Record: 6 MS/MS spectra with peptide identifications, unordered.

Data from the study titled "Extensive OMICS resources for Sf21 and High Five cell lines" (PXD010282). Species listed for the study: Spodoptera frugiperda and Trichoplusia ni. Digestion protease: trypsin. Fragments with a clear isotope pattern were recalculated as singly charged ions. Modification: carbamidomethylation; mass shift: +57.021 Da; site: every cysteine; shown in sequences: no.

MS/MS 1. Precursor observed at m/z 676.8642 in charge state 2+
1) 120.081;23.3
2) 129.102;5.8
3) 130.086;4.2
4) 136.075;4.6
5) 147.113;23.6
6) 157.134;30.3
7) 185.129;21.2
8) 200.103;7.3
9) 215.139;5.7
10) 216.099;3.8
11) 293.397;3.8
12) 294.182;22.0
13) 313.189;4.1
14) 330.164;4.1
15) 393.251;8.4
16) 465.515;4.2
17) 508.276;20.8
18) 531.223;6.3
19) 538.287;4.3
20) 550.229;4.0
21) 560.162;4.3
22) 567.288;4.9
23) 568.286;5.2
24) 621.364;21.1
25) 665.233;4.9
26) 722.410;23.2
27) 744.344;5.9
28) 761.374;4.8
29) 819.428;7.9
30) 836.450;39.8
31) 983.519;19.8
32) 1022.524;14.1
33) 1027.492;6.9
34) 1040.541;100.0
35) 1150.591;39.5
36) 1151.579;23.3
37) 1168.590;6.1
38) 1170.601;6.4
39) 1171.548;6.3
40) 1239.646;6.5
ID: LAQGFNTLDVFK
Estimated confidence: 0.99
Theoretical neutral mass: 1351.7136 Da; Precursor error: +0.2 ppm; Protein's organism: Trichoplusia ni
Labelled peaks: imm F 120.081, y1-H2O 129.102, y1-NH3 130.086, y1 147.113, a2 157.134, b2 185.129, internal AQ 200.103, internal TL 215.139, internal NT 216.099, y2 294.182, b3 313.189, internal TLD 330.164, y3 393.251, y4 508.276, y5 621.364, y6 722.410, y7-NH3 819.428, y7 836.450, y8 983.519, y9-H2O 1022.524, y9 1040.541, y10-H2O 1150.591, y10-NH3 1151.579, y10 1168.590, y11 1239.646

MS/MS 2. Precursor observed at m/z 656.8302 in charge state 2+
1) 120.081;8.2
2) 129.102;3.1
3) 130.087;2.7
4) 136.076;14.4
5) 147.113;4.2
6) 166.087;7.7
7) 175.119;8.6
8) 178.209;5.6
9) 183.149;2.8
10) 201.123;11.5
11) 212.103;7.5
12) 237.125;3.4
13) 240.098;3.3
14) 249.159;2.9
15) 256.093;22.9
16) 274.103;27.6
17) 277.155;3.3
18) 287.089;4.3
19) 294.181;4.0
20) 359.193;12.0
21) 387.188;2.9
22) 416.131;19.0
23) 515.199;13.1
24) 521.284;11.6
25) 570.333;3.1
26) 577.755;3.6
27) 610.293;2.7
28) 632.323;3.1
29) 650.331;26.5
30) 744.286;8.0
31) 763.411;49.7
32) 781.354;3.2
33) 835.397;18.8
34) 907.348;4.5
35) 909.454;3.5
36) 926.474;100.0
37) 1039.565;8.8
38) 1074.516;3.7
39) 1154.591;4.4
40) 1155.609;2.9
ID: ASDIYLEQFAR
Estimated confidence: 0.99
Theoretical neutral mass: 1311.6459 Da; Precursor error: -0.1 ppm
Labelled peaks: imm F 120.081, imm Y 136.076, y1 175.119, internal IY-CO 249.159, b3-H2O 256.093, b3 274.103, internal IY 277.155, a4 359.193, b4 387.188, y4 521.284, y5-H2O 632.323, y5 650.331, y6 763.411, y7-NH3 909.454, y7 926.474, y8 1039.565, y9 1154.591

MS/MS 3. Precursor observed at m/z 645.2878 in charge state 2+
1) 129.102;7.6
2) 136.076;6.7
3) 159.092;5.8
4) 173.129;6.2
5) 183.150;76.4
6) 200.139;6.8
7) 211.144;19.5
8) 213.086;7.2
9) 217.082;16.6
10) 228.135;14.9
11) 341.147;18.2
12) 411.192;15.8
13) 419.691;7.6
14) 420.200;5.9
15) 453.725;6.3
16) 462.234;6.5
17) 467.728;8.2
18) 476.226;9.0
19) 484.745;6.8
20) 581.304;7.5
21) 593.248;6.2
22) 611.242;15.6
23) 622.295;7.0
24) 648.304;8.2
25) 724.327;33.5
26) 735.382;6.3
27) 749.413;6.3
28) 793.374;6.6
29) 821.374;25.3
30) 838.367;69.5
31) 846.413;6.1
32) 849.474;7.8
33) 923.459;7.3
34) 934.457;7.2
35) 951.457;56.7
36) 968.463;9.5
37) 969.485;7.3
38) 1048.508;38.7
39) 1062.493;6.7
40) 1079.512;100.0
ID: NEPQPSDVEM(ox)K
Estimated confidence: 0.90
Theoretical neutral mass: 1288.5605 Da; Precursor error: +0.4 ppm
Labelled peaks: y1-H2O 129.102, b3 341.147, y7++ 411.192, y6 724.327, y7 821.374

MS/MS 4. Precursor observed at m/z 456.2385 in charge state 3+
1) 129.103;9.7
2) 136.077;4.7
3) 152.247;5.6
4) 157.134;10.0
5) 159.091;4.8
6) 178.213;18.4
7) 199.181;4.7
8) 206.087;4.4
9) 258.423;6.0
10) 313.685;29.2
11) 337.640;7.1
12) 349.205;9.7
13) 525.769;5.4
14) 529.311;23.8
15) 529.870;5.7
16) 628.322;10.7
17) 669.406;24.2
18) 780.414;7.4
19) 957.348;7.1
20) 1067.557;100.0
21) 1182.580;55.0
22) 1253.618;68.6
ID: LADMRPAAAAHSR
Estimated confidence: 0.90
Theoretical neutral mass: 1365.6936 Da; Precursor error: +0.1 ppm; Protein's organism: Trichoplusia ni
Labelled peaks: a2 157.134, y10-NH3++ 525.769, y8 780.414, y10 1067.557, y11 1182.580, y12 1253.618

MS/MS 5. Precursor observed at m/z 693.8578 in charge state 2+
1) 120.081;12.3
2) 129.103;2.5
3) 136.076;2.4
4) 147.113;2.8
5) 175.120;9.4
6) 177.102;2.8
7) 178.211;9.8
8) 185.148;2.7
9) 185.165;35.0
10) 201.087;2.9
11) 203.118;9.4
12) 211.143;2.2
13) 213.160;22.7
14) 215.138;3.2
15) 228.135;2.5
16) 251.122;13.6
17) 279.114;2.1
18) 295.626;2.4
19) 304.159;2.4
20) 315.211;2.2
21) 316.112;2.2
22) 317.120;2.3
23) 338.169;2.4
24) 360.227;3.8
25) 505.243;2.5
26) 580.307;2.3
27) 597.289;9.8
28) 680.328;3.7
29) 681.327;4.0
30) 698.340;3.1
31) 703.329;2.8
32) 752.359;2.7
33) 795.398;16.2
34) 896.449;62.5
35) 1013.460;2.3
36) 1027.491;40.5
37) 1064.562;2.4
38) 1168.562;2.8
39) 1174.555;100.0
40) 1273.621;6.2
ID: IVFMTTNYLER
Estimated confidence: 0.99
Theoretical neutral mass: 1385.7013 Da; Precursor error: -0.2 ppm
Labelled peaks: imm F 120.081, imm Y 136.076, y1 175.120, a2 185.165, b2 213.160, internal FM-CO 251.122, internal FM 279.114, y2 304.159, b3 360.227, y8-H2O++ 505.243, y4 580.307, y6 795.398, y7 896.449, y8 1027.491, y9 1174.555, y10 1273.621

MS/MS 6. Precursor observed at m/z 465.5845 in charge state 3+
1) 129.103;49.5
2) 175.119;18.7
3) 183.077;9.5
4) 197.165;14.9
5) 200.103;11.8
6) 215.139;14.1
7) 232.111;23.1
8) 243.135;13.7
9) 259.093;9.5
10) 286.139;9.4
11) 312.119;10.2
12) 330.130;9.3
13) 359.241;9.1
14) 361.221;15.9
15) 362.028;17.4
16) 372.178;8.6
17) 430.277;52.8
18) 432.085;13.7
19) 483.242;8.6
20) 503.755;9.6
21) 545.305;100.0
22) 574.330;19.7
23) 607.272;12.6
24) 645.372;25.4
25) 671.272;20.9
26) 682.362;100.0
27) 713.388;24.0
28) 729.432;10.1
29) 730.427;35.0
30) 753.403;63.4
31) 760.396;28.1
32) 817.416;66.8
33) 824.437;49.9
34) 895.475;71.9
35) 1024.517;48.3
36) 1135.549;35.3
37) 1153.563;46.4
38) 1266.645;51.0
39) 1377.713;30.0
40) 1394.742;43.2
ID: KLEEAAAHDAALR
Estimated confidence: 0.99
Theoretical neutral mass: 1393.7314 Da; Precursor error: +0.2 ppm; Protein's organism: Trichoplusia ni
Labelled peaks: y1 175.119, internal LE-CO 215.139, internal LE 243.135, internal EE 259.093, internal EEA-H2O 312.119, internal EEA 330.130, y3 359.241, internal LEE 372.178, y4 430.277, b9++ 483.242, y10-H2O++ 503.755, y5 545.305, y6 682.362, b7 713.388, y7 753.403, y8 824.437, y9 895.475, y10 1024.517, y11-H2O 1135.549, y11 1153.563, y12 1266.645, p 1394.742